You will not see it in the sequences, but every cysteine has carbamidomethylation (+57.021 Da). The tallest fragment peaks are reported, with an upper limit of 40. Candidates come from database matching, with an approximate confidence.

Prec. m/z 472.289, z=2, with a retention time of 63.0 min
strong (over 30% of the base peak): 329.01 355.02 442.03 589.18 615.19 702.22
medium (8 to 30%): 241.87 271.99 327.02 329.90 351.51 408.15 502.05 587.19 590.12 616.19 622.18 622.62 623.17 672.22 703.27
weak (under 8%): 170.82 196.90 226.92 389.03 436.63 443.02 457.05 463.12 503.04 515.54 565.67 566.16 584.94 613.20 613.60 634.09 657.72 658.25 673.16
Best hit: AGIIFIGPR
Estimated probability: 0.99
PTMs: none | Monoisotopic mass: 942.5651 Da | Explained intensity: 85% | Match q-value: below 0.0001
Labelled peaks:
y2	271.99
y3	329.01
y4	442.03
y5	589.18
y6	702.22
y6^2+	351.51
y7^2+	408.15
y8^2+	436.63
b3	241.87
b4	355.02
b5	502.05
b6	615.19
b7	672.22
a4	327.02
a6	587.19
p-H2O^2+	463.12
y4 13C	443.02
b5 13C	503.04
y5 13C	590.12
b6 13C	616.19
b7 13C	673.16
y6 13C	703.27

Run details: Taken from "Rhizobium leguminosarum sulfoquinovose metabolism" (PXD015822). Source organism: Rhizobium cf. leguminosarum. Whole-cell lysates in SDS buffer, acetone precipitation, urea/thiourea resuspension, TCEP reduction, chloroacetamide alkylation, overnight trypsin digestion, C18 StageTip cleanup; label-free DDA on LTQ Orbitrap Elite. Recorded for this sample: material: whole cell lysate; treatment: sulfoquinovose. Proteins were subjected to digestion with trypsin. Note that the data were acquired on LTQ Orbitrap Elite with CID fragmentation. Fragment tolerance: 0.5 m/z.